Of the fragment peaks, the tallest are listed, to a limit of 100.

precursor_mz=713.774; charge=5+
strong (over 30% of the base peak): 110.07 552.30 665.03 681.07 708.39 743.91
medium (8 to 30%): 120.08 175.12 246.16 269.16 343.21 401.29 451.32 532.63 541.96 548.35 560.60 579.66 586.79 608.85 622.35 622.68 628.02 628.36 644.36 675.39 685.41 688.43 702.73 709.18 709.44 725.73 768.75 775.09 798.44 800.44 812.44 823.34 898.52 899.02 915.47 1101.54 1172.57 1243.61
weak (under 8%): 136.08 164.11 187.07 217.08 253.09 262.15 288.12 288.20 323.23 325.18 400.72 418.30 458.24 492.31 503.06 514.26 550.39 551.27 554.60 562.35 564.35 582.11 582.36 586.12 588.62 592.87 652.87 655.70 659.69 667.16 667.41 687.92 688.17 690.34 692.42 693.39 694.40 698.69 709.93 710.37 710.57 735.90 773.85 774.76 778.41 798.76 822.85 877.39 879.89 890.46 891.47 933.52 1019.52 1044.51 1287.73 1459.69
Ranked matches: {"[TMTpro]-RVEELGDLAQAHIQQLSEAAGEDDHFLIR": "99%"}
Mods: a TMTpro tag on the N-terminus
Molecular formula: C148[13C]7H247N43[15N]2O51
Calculated monoisotopic mass: 3563.8293 Da
Protein match: RAB7A-interacting MON1-CCZ1 complex subunit 1 (RIMOC1, A6NDU8)
Observed mass: 3563.834 Da
Stretches of unproven order: R1-D7, S17-E18
Assigned peaks: 110.07 -> Imm-H | 743.91 -> b11(2+) | 708.39 -> b10(2+) | 552.30 -> b7(2+) | 665.03 -> b15(3+) | 1101.54 -> y9 | 644.36 -> b9(2+) | 541.96 -> b12(3+) | 622.68 -> b14(3+)+i | 608.85 -> b8(2+) | 685.41 -> y5 | 548.35 -> y4 | 622.35 -> b14(3+) | 175.12 -> y1 | 915.47 -> y7 | 120.08 -> Imm-F | 812.44 -> b12(2+) | 1172.57 -> y10 | 401.29 -> y3 | 702.73 -> b16(3+) | 586.79 -> y10(2+) | 343.21 -> y5(2+) | 800.44 -> y6 | 1243.61 -> y11 | 775.09 -> b18(3+)+i | 579.66 -> b13(3+) | 400.72 -> y6(2+) | 551.27 -> y9(2+) | 1459.69 -> y13 | 1287.73 -> b9 | 187.07 -> int(GE) | 288.20 -> y2 | 774.76 -> b18(3+) | 1044.51 -> y8 | 217.08 -> int(SE) | 458.24 -> y7(2+) | 253.09 -> int(DH) | 710.37 -> parent-17(5+) | 710.57 -> parent-17(5+)+i | 288.12 -> int(SEA)

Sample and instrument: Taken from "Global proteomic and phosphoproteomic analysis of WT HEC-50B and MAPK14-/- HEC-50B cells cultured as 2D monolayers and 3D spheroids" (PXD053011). The sample originates from Homo sapiens. Experimental condition: strain: HEC-50B; material: cells; time: 12 days culture; extract: phosphopeptides (Fe-NTA enrichment); mixed conditions: wild type and MAPK14 knockout, 2D monolayer and 3D spheroid; fraction: 1. enzyme=trypsin. Mass spectrometer Orbitrap Exploris 480, fragmentation HCD.